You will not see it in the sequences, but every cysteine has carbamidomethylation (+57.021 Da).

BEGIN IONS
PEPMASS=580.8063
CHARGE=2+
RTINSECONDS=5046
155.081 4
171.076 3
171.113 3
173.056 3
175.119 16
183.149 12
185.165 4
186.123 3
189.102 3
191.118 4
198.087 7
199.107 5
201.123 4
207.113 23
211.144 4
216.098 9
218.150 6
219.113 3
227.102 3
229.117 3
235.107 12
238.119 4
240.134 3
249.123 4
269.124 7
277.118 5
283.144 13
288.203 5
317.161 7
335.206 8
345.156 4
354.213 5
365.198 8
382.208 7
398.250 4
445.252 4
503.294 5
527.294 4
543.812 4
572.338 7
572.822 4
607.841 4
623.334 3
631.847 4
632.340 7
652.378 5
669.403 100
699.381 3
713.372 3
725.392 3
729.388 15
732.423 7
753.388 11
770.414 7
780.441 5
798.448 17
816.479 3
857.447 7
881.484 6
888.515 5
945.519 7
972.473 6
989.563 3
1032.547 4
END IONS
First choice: GASFEPGNILR - 99%
Modifications: none | Molecular formula: C51H81N15O16 | Calculated mass: 1159.5986 Da | Share of listed intensity explained: 42% | Cleavages seen: 6 of 10 | Source protein: Pseudouridine synthase (rluD, Q5LTK6) | Protein positions: 196-206 | Neutral mass: 1159.598 Da | Stretches of unproven order: G1-A2, P6-I9
Peak annotations:
ion	m/z
y1	175.12
b3-H2O	198.09
b3	216.10
internal PGN	269.12
y2	288.20
y6++	335.21
b4-H2O	345.16
internal PGNI	382.21
y6-NH3	652.38
y6	669.40
y7-H2O	780.44
y7	798.45
y8	945.52
y9	1032.55

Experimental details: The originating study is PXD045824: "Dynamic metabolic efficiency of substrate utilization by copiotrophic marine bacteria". Species listed for the study: Alteromonas macleodii and Ruegeria pomeroyi DSS-3. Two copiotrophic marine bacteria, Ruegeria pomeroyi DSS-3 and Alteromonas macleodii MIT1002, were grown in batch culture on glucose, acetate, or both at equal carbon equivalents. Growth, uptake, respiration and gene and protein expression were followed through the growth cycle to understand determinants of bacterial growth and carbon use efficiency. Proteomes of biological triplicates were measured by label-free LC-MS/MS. Experimental condition: strain: DSS-3; material: cells; medium: glucose + acetate. Protease: trypsin. Acquired on Orbitrap Fusion.